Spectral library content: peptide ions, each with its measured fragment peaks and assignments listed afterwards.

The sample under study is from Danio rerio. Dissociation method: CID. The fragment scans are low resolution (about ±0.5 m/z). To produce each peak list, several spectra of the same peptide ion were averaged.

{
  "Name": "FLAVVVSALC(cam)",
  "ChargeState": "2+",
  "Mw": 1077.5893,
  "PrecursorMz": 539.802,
  "peaks": {"178.80": [0.10, "y1"], "291.80": 0.04, "363.00": [0.03, "y3"], "403.00": 0.02, "431.20": [0.06, "b4"], "432.20": 0.03, "450.20": [0.90, "y4"], "451.00": 0.17, "452.00": 0.06, "453.20": 0.03, "455.20": 0.02, "463.60": 0.03, "477.00": 0.02, "481.40": 0.02, "485.00": 0.02, "488.80": 0.03, "501.40": 0.05, "502.20": 0.02, "502.60": 0.04, "508.40": 0.05, "517.80": 0.05, "520.20": 0.04, "525.60": 0.03, "526.00": 0.05, "528.40": 0.03, "529.00": 0.04, "530.20": [0.30, "b5"], "531.40": 0.13, "531.80": 0.04, "532.20": 0.06, "532.60": 0.04, "533.00": 0.03, "533.60": 0.07, "534.00": 0.03, "534.40": 0.09, "534.80": 0.03, "547.20": 0.03, "549.20": [0.28, "y5"], "550.20": [0.09, "y5 M+1"], "551.20": 0.03, "552.00": 0.02, "557.60": 0.03, "597.00": 0.03, "607.20": 0.02, "615.20": 0.03, "616.60": 0.02, "623.60": 0.04, "629.40": [1.00, "b6"], "630.40": [0.41, "b6 M+1"], "631.20": 0.11, "641.40": 0.03, "645.20": 0.02, "648.20": [0.07, "y6"], "689.00": 0.03, "700.00": 0.02, "709.40": 0.03, "716.40": [0.06, "b7"], "717.40": 0.03, "756.80": 0.03, "787.40": [0.03, "b8"], "900.40": [0.27, "b9"], "901.40": [0.11, "b9 M+1"], "902.40": 0.04, "958.00": 0.02}
}
How sure: 99%

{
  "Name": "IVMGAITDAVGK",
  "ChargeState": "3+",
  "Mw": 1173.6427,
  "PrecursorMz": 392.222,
  "peaks": {"204.00": 0.04, "213.00": 0.06, "215.60": 0.02, "260.00": 0.05, "279.20": 0.05, "279.80": 0.03, "293.20": 0.07, "295.60": [0.23, "y6^2"], "296.20": 0.10, "296.80": 0.03, "303.20": [0.05, "y3"], "312.20": 0.03, "329.40": 0.02, "335.40": 0.02, "343.80": 0.10, "344.40": 0.05, "352.20": 0.06, "359.40": 0.06, "360.20": 0.02, "374.40": [0.05, "y4"], "375.40": 0.02, "376.40": 0.03, "378.60": 0.02, "380.20": 0.10, "383.60": 0.03, "384.60": 0.03, "385.20": 0.04, "385.60": 0.03, "386.20": [1.00, "parent-H2O^3"], "387.00": 0.32, "388.00": 0.07, "407.20": [0.11, "y9-H2O^2"], "407.80": 0.04, "419.80": 0.02, "430.20": 0.04, "444.40": 0.03, "471.20": 0.04, "472.40": [0.20, "b5"], "472.80": [0.17, "y10-H2O^2"], "473.20": 0.10, "473.80": 0.03, "474.40": 0.07, "475.20": 0.04, "481.80": 0.06, "482.20": 0.08, "482.80": 0.05, "486.40": 0.06, "486.80": 0.05, "489.20": [0.15, "y5"], "490.20": [0.03, "y5 M+1"], "516.40": 0.03, "522.60": 0.02, "528.40": 0.03, "557.40": 0.03, "585.40": [0.10, "b6"], "586.20": 0.02, "587.40": 0.03, "590.40": [0.19, "y6"], "591.40": [0.09, "y6 M+1"], "592.00": 0.03, "592.40": 0.04, "599.40": 0.03, "604.60": 0.03, "801.40": [0.02, "b8"]}
}
How sure: 99%